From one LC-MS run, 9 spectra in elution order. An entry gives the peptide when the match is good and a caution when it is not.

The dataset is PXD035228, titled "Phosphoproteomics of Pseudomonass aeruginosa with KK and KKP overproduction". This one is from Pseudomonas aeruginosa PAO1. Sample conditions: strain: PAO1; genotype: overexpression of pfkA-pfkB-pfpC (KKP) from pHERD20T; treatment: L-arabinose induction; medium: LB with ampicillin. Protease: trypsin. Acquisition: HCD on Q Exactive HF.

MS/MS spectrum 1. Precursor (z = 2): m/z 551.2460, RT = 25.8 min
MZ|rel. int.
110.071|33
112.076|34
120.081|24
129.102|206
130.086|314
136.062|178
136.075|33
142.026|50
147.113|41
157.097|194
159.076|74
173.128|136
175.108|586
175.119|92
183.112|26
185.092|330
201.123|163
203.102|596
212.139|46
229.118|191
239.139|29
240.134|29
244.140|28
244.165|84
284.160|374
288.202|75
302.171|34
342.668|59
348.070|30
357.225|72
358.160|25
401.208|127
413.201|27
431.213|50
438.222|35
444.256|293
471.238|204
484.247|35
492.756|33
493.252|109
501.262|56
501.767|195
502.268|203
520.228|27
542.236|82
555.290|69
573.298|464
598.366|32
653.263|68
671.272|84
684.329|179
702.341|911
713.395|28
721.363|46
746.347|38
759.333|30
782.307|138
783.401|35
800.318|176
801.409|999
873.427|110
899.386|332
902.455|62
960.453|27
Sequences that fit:
  TTVEESLS(+79.97)R (98%)
Order not fixed by the main ion series: S6-S8
Interpreted peaks: 801.41 = y7-H3PO4; 702.34 = y6-H3PO4; 203.10 = b2; 175.11 = a2; 573.30 = y5-H3PO4; 284.16 = b3-H2O; 899.39 = y7; 185.09 = b2-H2O; 444.26 = y4-H3PO4; 229.12 = internal VE; 800.32 = y6; 201.12 = internal TV; 782.31 = y6-H2O; 173.13 = internal TV-CO; 401.21 = y7-H3PO4++; 175.12 = y1; 671.27 = y5; 542.24 = y4; 357.23 = y3-H3PO4; 653.26 = y5-H2O; 902.46 = y8-H3PO4; 431.21 = b4; 302.17 = b3; 244.14 = y2-H3PO4; 413.20 = b4-H2O; 183.11 = internal TV-H2O; 358.16 = internal VEE

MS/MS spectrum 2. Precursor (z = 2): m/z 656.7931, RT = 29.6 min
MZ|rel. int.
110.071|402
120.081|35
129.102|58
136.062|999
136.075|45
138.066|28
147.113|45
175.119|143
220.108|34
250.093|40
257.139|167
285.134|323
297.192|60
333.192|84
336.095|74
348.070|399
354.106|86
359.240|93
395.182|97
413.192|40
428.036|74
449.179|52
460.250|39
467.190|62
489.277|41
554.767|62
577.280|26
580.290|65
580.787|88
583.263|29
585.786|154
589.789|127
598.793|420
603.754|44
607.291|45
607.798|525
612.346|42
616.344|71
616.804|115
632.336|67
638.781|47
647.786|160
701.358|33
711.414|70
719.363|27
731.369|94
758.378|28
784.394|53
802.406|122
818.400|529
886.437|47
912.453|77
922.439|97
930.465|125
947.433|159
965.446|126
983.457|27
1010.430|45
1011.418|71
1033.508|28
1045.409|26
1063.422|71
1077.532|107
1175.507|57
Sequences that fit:
  HFQT(+79.97)SGTDLAR (75%)
  HFQTS(+79.97)GTDLAR (20%)
The site of the modification is ambiguous.
Interpreted peaks (best match): 607.80 = p-H3PO4++; 110.07 = Imm-H; 285.13 = b2; 257.14 = a2; 647.79 = p-H2O++; 175.12 = y1; 930.47 = y9-H3PO4; 802.41 = y8-H3PO4; 1077.53 = y10-H3PO4; 395.18 = b3-H2O; 359.24 = y3; 1011.42 = y9-NH3; 632.34 = y6; 1175.51 = y10; 1010.43 = y9-H2O; 413.19 = b3; 120.08 = Imm-F; 701.36 = y7-H2O; 583.26 = b5-H3PO4; 719.36 = y7

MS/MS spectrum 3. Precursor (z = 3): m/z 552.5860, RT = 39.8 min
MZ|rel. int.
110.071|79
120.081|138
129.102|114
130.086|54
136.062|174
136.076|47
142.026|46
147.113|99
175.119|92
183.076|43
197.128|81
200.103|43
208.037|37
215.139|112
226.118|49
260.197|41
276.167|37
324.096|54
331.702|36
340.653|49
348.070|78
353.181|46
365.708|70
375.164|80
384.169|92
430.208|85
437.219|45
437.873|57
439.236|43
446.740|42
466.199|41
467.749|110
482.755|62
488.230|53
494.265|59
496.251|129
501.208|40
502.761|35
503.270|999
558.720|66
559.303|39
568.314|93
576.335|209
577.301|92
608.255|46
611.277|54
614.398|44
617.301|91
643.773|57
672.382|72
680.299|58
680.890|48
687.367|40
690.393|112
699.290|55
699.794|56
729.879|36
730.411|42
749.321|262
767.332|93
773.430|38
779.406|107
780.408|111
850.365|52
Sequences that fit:
  LPHGATLTSS(+79.97)DGYTR (90%)
  LPHGATLTS(+79.97)SDGYTR (10%)
The site of the modification is ambiguous.
Order not fixed by the main ion series: L1-L7, T8-S10, G12-Y13
Interpreted peaks (best match): 496.25 = y4; 690.39 = b7; 767.33 = y7-H3PO4; 384.17 = y7-H3PO4++; 175.12 = y1; 110.07 = Imm-H; 672.38 = b7-H2O; 680.30 = y6-H3PO4; 611.28 = y5; 340.65 = y6-H3PO4++; 136.08 = Imm-Y; 559.30 = b6-H2O; 773.43 = b8-H2O; 276.17 = y2

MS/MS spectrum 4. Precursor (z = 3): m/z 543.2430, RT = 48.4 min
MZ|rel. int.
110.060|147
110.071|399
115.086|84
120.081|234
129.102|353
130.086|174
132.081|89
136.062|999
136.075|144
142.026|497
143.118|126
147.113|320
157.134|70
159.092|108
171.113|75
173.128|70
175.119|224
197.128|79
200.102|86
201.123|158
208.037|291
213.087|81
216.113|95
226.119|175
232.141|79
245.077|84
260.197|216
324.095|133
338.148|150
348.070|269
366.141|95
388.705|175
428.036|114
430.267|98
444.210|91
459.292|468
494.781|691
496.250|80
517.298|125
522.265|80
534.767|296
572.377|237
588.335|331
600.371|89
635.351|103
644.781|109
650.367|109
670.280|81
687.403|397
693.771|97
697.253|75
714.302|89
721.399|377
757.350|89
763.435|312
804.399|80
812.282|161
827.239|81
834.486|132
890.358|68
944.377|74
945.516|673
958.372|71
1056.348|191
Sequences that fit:
  (+42.01)-TS(+79.97)RTEDEDLAQIK (50%)
  (+42.01)-T(+79.97)SRTEDEDLAQIK (25%)
  (+42.01)-TSRT(+79.97)EDEDLAQIK (20%)
The site of the modification is ambiguous.
Interpreted peaks (best match): 459.29 = y4; 687.40 = y6; 129.10 = y1-H2O; 147.11 = y1; 572.38 = y5; 260.20 = y2; 1056.35 = b8; 130.09 = y1-NH3; 812.28 = b6; 714.30 = b6-H3PO4; 213.09 = b2-H3PO4; 697.25 = b5; 958.37 = b8-H3PO4

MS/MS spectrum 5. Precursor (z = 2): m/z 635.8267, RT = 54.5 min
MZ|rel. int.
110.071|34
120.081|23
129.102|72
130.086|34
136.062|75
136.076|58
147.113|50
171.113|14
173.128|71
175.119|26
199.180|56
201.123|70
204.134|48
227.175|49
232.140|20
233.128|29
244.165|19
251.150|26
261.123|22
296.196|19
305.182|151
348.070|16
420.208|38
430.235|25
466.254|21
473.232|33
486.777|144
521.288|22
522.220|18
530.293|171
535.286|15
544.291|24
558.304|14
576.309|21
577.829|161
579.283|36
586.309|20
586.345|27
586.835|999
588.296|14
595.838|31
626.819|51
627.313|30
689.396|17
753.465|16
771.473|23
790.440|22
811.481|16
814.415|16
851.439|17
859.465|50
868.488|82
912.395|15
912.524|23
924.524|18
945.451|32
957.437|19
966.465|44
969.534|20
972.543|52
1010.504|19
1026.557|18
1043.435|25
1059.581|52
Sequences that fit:
  LSLS(+79.97)TLRDTGK (98%)
Order not fixed by the main ion series: none
Interpreted peaks: 586.84 = p-H3PO4++; 530.29 = y10-H3PO4++; 305.18 = y3; 486.78 = y9-H3PO4++; 868.49 = b8-H3PO4; 129.10 = y1-H2O; 173.13 = a2; 201.12 = b2; 972.54 = y9-H3PO4; 1059.58 = y10-H3PO4; 626.82 = p-H2O++; 859.47 = y8-H3PO4; 147.11 = y1; 204.13 = y2; 966.47 = b8; 420.21 = y4; 579.28 = y10++; 130.09 = y1-NH3; 627.31 = p-NH3++; 430.24 = y8-H3PO4++; 790.44 = y7; 576.31 = y5; 969.53 = b9-H3PO4; 957.44 = y8; 296.20 = b3-H2O; 1026.56 = b10-H3PO4; 689.40 = y6; 851.44 = b7; 753.47 = b7-H3PO4; 558.30 = y5-H2O

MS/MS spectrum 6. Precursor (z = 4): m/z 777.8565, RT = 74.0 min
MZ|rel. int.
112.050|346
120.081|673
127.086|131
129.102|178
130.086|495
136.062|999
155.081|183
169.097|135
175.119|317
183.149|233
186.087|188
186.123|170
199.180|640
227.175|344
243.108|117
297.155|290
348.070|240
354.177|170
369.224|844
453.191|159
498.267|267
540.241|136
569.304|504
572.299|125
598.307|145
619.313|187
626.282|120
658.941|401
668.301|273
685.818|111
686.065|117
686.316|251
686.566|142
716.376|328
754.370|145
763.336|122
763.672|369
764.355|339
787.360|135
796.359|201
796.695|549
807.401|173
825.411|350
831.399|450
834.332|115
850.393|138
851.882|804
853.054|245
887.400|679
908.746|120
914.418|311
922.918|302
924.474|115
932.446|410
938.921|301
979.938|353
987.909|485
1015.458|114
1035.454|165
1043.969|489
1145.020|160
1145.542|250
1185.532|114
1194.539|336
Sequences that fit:
  LLS(+79.97)EGGGGTAVGANAAFGEIDYQHDGQTHR (60%)
  LLSEGGGGT(+79.97)AVGANAAFGEIDYQHDGQTHR (30%)
The site of the modification is ambiguous.
Interpreted peaks (best match): 851.88 = y14++; 887.40 = y15++; 120.08 = Imm-F; 199.18 = a2; 1043.97 = y19++; 979.94 = y17++; 825.41 = b10-H3PO4; 227.18 = b2; 175.12 = y1; 922.92 = y16++; 1035.45 = y19-NH3++; 598.31 = y5; 754.37 = b9-H3PO4; 850.39 = y7; 243.11 = internal GAN; 834.33 = b9-H2O; 924.47 = b11-H3PO4; 1015.46 = y18++

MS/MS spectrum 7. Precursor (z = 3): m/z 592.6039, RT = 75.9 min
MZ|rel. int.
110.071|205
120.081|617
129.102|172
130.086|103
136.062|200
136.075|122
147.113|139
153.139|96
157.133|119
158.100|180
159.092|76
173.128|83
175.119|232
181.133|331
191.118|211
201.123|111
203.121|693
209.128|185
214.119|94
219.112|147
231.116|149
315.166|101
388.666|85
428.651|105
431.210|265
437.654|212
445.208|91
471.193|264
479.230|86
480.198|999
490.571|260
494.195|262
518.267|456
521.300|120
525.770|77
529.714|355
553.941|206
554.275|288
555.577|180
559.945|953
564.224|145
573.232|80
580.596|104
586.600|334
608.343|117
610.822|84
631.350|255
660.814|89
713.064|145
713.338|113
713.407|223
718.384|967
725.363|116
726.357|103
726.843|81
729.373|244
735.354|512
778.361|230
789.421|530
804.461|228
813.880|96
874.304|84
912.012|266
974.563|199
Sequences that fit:
  ALT(+79.97)VNT(+79.97)NIASLNTQR (90%)
Order not fixed by the main ion series: A1-N7, N12-Q14
Interpreted peaks: 718.38 = y6; 559.95 = p-H3PO4+++; 789.42 = y7; 518.27 = y4; 586.60 = p-H2O+++; 631.35 = y5; 175.12 = y1; 157.13 = a2; 315.17 = internal SLN; 874.30 = b7

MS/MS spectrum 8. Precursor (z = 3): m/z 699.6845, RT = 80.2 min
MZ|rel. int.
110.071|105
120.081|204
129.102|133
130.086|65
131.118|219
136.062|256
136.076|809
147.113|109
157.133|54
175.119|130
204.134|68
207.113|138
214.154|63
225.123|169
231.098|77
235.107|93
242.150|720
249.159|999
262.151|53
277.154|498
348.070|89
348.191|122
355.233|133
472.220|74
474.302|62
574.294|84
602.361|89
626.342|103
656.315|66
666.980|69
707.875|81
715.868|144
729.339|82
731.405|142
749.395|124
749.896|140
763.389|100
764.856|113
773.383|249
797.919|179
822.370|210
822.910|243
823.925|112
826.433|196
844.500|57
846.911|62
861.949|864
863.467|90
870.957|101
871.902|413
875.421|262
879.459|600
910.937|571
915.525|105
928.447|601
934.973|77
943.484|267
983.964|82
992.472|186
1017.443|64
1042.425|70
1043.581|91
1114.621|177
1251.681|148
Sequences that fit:
  IYAGPT(+79.97)YHAQAIEQLVSR (90%)
Order not fixed by the main ion series: P5-T6, A11-I12, L15-V16
Interpreted peaks: 249.16 = a2; 861.95 = y16-H3PO4++; 136.08 = Imm-Y; 242.15 = internal QL; 910.94 = y16++; 277.15 = b2; 943.48 = y17-H3PO4++; 875.42 = y15++; 826.43 = y15-H3PO4++; 992.47 = y17++; 797.92 = y14-H3PO4++; 1114.62 = y10; 1251.68 = y11; 731.41 = y6; 749.90 = y13-H3PO4++ isotope; 207.11 = internal YA-CO; 175.12 = y1; 749.40 = y13-H3PO4++; 348.19 = b3; 110.07 = Imm-H; 915.53 = y8; 626.34 = y11++; 235.11 = internal YA; 1043.58 = y9; 602.36 = y5; 983.96 = y17-NH3++; 707.88 = y12++; 214.15 = internal QL-CO; 474.30 = y4; 846.91 = y14++; 262.15 = y2

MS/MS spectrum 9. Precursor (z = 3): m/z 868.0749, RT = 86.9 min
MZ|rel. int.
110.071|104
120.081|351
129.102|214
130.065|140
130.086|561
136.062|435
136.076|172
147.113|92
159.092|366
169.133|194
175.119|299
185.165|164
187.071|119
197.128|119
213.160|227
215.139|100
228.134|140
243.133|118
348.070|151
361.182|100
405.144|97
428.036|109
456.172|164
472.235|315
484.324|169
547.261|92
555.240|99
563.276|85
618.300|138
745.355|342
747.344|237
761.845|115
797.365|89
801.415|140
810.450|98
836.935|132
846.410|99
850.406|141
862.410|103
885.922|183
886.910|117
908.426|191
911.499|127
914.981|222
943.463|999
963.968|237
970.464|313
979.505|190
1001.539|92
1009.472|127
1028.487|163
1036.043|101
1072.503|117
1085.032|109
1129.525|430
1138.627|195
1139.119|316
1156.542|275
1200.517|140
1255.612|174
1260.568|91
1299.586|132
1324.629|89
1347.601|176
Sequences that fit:
  GVDFVHTDVWVSMGEPVEAWGER (99%)
Order not fixed by the main ion series: G1-V9, G21-E22
Interpreted peaks: 943.46 = y8; 1129.53 = y10; 159.09 = Imm-W; 120.08 = Imm-F; 472.24 = y8++; 970.46 = b9; 175.12 = y1; 1156.54 = b10; 747.34 = y6; 129.10 = a2; 169.13 = internal PV-CO; 1347.60 = y12; 1255.61 = b11; 1028.49 = b19++; 618.30 = y5; 197.13 = internal PV; 187.07 = internal GE; 1072.50 = y9; 110.07 = Imm-H; 361.18 = y3; 846.41 = y7; 405.14 = internal SMGE; 547.26 = y4; 1260.57 = y11; 1324.63 = b12-H2O